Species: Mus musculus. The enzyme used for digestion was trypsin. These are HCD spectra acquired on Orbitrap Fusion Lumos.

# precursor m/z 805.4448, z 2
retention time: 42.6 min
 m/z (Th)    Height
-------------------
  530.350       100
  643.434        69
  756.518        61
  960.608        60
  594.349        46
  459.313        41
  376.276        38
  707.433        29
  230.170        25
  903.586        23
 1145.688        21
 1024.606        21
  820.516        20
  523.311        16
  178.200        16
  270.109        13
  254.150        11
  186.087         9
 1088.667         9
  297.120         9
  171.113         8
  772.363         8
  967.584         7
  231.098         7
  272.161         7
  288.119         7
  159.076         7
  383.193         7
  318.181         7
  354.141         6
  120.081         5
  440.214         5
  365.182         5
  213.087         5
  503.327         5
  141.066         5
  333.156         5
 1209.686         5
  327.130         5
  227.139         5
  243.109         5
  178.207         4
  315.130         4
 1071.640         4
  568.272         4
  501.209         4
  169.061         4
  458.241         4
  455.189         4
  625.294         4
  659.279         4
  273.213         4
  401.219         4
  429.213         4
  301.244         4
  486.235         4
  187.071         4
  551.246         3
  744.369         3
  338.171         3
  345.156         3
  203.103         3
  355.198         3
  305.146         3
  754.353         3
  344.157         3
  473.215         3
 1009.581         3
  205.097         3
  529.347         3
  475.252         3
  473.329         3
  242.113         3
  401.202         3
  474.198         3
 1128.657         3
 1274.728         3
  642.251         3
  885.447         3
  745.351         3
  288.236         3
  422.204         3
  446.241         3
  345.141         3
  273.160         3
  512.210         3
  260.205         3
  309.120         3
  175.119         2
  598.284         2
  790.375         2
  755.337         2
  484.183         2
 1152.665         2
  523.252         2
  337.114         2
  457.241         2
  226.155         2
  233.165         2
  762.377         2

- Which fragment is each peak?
  m/z 120.081: Imm-F
m/z 171.113: b2
m/z 230.170: intact tag
m/z 243.109: int GQG
m/z 254.150: b3-H2O
m/z 270.109: int GTE-H2O
m/z 272.161: b3
m/z 288.119: int GTE
m/z 297.120: int EGQ-H2O
m/z 315.130: int EGQ
m/z 318.181: int GFL
m/z 333.156: int QGF
m/z 345.141: int GTEG
m/z 376.276: y1
m/z 383.193: b4-H2O
m/z 401.202: b4
m/z 440.214: b5-H2O
m/z 446.241: int QGFL
m/z 459.313: y2-CH4SO
m/z 523.311: y2
m/z 530.350: y3-CH4SO
m/z 568.272: b6-H2O
m/z 594.349: y3
m/z 625.294: b7-H2O
m/z 643.434: y4-CH4SO
m/z 707.433: y4
m/z 756.518: y5-CH4SO
m/z 762.377: a8
m/z 772.363: b8-H2O
m/z 790.375: b8
m/z 820.516: y5
m/z 885.447: b9-H2O
m/z 903.586: y6-CH4SO
m/z 960.608: y7-CH4SO
m/z 967.584: y6
m/z 1024.606: y7
m/z 1088.667: y8-CH4SO
m/z 1145.688: y9-CH4SO
m/z 1152.665: y8
m/z 1209.686: y9
m/z 1274.728: y10-CH4SO

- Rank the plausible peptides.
  IGTEGQGFLIAM(ox)K(tmt) 0.99

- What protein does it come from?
  Isobutyryl-CoA dehydrogenase, mitochondrial (Acad8, Q9D7B6), residues 257 to 269.

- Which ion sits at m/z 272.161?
  m/z 272.161 is b3: the first 3 residues (IGT), charge 1+.

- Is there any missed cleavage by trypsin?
  No.